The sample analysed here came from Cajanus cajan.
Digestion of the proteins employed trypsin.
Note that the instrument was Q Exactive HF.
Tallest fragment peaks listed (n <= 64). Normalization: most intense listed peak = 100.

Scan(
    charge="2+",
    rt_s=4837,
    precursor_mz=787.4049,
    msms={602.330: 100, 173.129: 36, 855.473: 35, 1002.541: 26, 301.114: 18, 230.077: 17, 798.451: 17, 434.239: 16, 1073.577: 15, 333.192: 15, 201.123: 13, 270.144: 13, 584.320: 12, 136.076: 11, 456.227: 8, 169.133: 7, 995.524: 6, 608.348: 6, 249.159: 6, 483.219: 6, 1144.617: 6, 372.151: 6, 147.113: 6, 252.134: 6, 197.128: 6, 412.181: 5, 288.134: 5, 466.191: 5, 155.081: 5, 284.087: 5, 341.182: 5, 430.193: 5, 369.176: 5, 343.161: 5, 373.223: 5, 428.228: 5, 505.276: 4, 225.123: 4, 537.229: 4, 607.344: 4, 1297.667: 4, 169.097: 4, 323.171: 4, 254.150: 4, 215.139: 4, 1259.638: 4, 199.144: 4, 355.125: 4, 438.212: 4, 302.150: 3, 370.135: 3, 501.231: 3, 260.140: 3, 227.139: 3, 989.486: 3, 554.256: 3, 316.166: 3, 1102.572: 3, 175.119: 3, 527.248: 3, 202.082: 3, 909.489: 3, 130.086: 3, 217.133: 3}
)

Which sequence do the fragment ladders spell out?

The precursor sits at m/z 787.4049 with charge 2+, so the neutral mass is 1572.795 Da.

y series read C-terminus first; origin at water plus a proton (19.018):
y1 147.113: +128.095 = K
y2 333.192: +186.079 = W
y3 434.239: +101.047 = T
y4 505.276: +71.037 = A
y5 602.330: +97.054 = P
y7 798.451: +196.121 = perhaps P + V (order unknown)
y8 855.473: +57.022 = G
y9 1002.541: +147.068 = F
y10 1073.577: +71.036 = A
y11 1144.617: +71.040 = A
y12 1259.638: +115.021 = D
From the last y ion to the whole peptide (MH+): 314.16 = perhaps K + W (order unknown)

Reading the b ions from the N-terminus, with a proton (1.007) as the start:
b2 201.123: +200.116 = perhaps L/I + S, or T + V (order unknown)
b4 430.193: +229.070 = perhaps D + N (order unknown)
b5 501.231: +71.038 = A

Between the cleavages of b 201.123 and y 1259.638, by the precursor mass: 114.05 = N

Sequence with mass gaps: <gap 200.116>NDAAFG<gap 196.121>PATWK.

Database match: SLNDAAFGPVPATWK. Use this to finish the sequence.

200.116: SL, 200.116 by calculation
196.121: PV, 196.121 by calculation
Its calculated mass is 1572.794 Da, and the precursor gives 1572.795.

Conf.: 99%
Fragment ions:
| m/z | ion |
|---|---|
| 130.086 | y1-NH3 |
| 147.113 | y1 |
| 155.081 | int. GP |
| 169.097 | int. PA |
| 169.133 | int. PV-CO |
| 173.129 | a2 |
| 197.128 | int. PV |
| 201.123 | b2 |
| 202.082 | int. ND-CO |
| 230.077 | int. ND |
| 252.134 | int. PAT-H2O |
| 254.150 | int. GPV |
| 260.140 | int. TW-CO |
| 270.144 | int. PAT |
| 288.134 | int. TW |
| 301.114 | int. NDA |
| 302.150 | int. FGP |
| 316.166 | y2-NH3 |
| 333.192 | y2 |
| 343.161 | int. LND |
| 372.151 | int. NDAA |
| 412.181 | b4-H2O |
| 430.193 | b4 |
| 434.239 | y3 |
| 456.227 | int. PATW |
| 483.219 | b5-H2O |
| 501.231 | b5 |
| 505.276 | y4 |
| 554.256 | b6-H2O |
| 584.320 | y5-H2O |
| 602.330 | y5 |
| 798.451 | y7 |
| 855.473 | y8 |
| 1002.541 | y9 |
| 1073.577 | y10 |
| 1144.617 | y11 |
| 1259.638 | y12 |